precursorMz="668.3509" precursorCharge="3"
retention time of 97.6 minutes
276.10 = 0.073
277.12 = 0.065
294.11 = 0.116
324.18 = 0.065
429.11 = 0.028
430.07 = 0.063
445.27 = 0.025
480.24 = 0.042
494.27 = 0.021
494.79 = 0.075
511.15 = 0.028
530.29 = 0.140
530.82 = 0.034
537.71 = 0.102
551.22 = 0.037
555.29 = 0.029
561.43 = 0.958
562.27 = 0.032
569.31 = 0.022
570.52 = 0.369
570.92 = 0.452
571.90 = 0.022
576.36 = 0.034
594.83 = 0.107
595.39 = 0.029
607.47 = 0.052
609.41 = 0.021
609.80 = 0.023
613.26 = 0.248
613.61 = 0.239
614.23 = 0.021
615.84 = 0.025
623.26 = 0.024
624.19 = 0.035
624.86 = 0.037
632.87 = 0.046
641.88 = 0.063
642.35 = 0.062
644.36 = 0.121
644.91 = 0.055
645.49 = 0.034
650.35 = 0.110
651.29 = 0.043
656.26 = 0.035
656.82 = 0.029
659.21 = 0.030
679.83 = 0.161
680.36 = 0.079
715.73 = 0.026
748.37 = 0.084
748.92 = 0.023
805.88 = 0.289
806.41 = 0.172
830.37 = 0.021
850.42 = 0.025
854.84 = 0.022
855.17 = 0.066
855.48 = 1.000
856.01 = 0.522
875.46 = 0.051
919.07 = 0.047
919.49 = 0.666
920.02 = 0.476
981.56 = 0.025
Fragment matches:
- y2+, 294.11
- b8++, 530.29
- b9++, 594.83
- y11-H2O++, 613.26
- b10++, 644.36
- b11++, 679.83
- b12++, 748.37
- b13++, 806.41
- b14++, 855.48
- b6+, 875.46
- b15++, 919.49
Peptide: (tmtpro)-AADVVDLAEVAHDVQF (0.90)
Modifications: a TMTpro tag on the N-terminus; Chemical formula: C83[13C]7H140N20[15N]2O29; Calculated monoisotopic mass: 2002.0332 Da; Backbone bonds with an ion: 9 of 15; Protein match: Uncharacterized protein (KY5_6407c, A0A291QJ05); Organism: Streptomyces formicae; Cleavage: one end was not made by the enzyme; Residues the ladder does not order: A1-D6, L7-A8

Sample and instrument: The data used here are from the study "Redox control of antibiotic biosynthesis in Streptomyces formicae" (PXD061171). Organism of origin: Streptomyces formicae. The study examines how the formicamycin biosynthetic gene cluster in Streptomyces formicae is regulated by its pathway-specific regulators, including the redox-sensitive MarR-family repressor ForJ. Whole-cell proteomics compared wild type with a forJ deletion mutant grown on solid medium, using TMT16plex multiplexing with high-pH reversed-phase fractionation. Conditions of this sample: material: whole-cell biomass; medium: SFM agar; time: 5 days growth. The protease used was trypsin. Fragmentation was carried out by CID, with Orbitrap Eclipse as the instrument. Expect fragment mass errors of up to 0.5 m/z.